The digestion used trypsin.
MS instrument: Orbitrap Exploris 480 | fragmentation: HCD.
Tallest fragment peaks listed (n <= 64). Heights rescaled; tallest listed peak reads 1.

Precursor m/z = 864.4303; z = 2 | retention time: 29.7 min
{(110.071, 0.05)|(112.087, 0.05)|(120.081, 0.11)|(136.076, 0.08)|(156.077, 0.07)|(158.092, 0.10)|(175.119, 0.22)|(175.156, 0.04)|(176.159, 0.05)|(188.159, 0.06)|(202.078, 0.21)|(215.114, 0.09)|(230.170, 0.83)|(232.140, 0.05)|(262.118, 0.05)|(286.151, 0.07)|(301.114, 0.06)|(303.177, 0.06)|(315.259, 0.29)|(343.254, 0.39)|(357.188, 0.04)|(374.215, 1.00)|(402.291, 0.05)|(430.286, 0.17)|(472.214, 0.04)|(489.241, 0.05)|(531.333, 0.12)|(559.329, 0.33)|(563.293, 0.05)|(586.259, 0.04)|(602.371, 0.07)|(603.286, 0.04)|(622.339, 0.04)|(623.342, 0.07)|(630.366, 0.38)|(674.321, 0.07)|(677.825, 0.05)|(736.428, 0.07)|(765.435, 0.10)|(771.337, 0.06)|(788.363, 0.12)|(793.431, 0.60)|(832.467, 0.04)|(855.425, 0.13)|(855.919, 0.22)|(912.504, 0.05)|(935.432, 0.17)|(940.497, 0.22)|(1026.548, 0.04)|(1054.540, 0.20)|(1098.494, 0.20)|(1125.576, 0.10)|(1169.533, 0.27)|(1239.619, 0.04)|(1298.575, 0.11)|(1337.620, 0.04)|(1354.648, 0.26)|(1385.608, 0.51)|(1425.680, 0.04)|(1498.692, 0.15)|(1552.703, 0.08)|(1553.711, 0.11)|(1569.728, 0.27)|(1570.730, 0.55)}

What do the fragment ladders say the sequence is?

Precursor: m/z 864.4303; charge: 2+; neutral mass: 1726.846 Da.

The y-ion series, read from the C-terminus, with a start of 19.018 (water plus a proton):
y1 175.119: +156.101 = R
y2 232.140: +57.021 = G
y3 303.177: +71.037 = A
y4 374.215: +71.038 = A
y5 489.241: +115.026 = D
y6 603.286: +114.045 = N
y7 674.321: +71.035 = A
y8 788.363: +114.042 = N
y9 935.432: +147.069 = F
y10 1098.494: +163.062 = Y
y11 1169.533: +71.039 = A
y12 1298.575: +129.042 = E
y13 1385.608: +87.033 = S
Last y ion to MH+: 342.25 = L/I with the terminal +229.16

b series | from N-terminus | start H+ (1.007):
b1 343.254: +342.247 = L/I with the terminal +229.16
b2 430.286: +87.032 = S
b3 559.329: +129.043 = E
b4 630.366: +71.037 = A
b5 793.431: +163.065 = Y
b6 940.497: +147.066 = F
b7 1054.540: +114.043 = N
b8 1125.576: +71.036 = A
b9 1239.619: +114.043 = N
b10 1354.648: +115.029 = D
b11 1425.680: +71.032 = A
What is left from the last b ion to MH+ less water: 284.16 = a gap consistent with Q + R

Peptide match (tmt)-LSEAYFNANDAAGR; calc. mass 1726.848 Da. The masses do not tell L from I, so that choice is not read from the ladders.

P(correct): 99%
Identified fragments: 112.087 Imm-R-NH3 | 120.081 Imm-F | 136.076 Imm-Y | 158.092 y1-NH3 | 175.119 y1 | 215.114 y2-NH3 | 230.170 intact tag | 232.140 y2 | 262.118 FN internal | 286.151 y3-NH3 | 301.114 AND internal | 303.177 y3 | 315.259 a1 | 343.254 b1 | 357.188 y4-NH3 | 374.215 y4 | 402.291 a2 | 430.286 b2 | 472.214 y5-NH3 | 489.241 y5 | 531.333 a3 | 559.329 b3 | 586.259 y6-NH3 | 602.371 a4 | 603.286 y6 | 630.366 b4 | 674.321 y7 | 765.435 a5 | 771.337 y8-NH3 | 788.363 y8 | 793.431 b5 | 855.425 prec-H2O++ | 855.919 prec-NH3++ | 912.504 a6 | 935.432 y9 | 940.497 b6 | 1026.548 a7 | 1054.540 b7 | 1098.494 y10 | 1125.576 b8 | 1169.533 y11 | 1239.619 b9 | 1298.575 y12 | 1337.620 b10-NH3 | 1354.648 b10 | 1385.608 y13 | 1425.680 b11